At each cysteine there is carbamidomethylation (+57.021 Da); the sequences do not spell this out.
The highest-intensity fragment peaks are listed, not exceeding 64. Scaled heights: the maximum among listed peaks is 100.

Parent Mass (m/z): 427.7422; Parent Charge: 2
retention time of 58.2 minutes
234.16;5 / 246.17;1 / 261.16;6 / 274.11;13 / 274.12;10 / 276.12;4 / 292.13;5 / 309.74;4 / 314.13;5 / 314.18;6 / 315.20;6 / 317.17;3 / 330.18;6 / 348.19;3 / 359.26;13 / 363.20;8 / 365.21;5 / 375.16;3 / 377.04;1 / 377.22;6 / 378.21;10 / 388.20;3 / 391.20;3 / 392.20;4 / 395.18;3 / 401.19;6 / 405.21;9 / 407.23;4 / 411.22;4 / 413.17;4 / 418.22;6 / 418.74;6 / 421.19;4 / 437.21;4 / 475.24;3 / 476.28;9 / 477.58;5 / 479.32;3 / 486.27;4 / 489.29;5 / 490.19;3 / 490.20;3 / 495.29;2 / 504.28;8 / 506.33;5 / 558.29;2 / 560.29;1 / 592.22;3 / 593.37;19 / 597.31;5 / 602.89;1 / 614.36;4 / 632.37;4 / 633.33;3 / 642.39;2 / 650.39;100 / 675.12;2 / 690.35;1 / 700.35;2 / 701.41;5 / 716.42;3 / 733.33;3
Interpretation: GFGSFIVK
Confidence in the match: 99%
Mods: none
Chemical formula: C42H63N9O10
Monoisotopic mass: 853.4698 Da
Precursor mass error: +0.1 ppm
Cleavages seen: 4 of 7
Precursor neutral mass: 853.470 Da
Residues whose order the peaks leave open: G1-F2, I6-K8
Ion assignments: 650.39: y6, 593.37: y5, 359.26: y3, 405.21: int GSFI, 418.74: parent-H2O^2+, 330.18: int SFI-H2O, 506.33: y4, 632.37: y6-H2O, 348.19: int SFI, 690.35: b7-H2O

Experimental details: The sample under study is from Flavobacterium johnsoniae. Experimental condition: medium: CYE medium. Proteolysis: trypsin. MS used: timsTOF Pro.